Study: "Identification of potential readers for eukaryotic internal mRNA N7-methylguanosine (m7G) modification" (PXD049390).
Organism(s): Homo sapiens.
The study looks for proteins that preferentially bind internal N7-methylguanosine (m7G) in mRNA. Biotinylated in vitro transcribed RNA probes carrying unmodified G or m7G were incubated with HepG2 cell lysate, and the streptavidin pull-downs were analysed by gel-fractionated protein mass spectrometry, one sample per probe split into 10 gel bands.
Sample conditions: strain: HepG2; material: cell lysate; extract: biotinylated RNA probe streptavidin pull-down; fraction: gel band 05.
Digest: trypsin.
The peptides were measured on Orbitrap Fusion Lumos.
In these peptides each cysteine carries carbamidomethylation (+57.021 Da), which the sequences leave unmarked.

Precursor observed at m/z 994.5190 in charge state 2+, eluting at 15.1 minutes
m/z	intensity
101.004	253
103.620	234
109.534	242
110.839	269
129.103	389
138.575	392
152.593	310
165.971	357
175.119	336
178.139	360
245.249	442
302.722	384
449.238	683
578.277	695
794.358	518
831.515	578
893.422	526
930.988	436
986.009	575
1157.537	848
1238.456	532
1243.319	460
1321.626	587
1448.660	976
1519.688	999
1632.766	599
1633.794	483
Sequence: KKVLAQYYTVTDEHHR
Reliability: firm, 99%
Not ruled out: none in contention
PTMs: none
Elemental formula: C89H138N26O26
Explained intensity: 54%
Bonds covered: 9 of 15
From protein: Cell growth-regulating nucleolar protein (LYAR, Q9NX58)
Location: 334-349
Observed mass: 1987.023 Da
Residues the ladder does not order: K1-V3, Q6-Y7, Y8-T9, T11-D12
Ion assignments:
175.119  y1 +R
449.238  y3 +HH
578.277  y4 +E
794.358  y6 +TD
893.422  y7 +V
1157.537  y9 +YT
1448.660  y11 +QY
1519.688  y12 +A
1632.766  y13 +L
831.515  b7
986.009  prec-17(2+)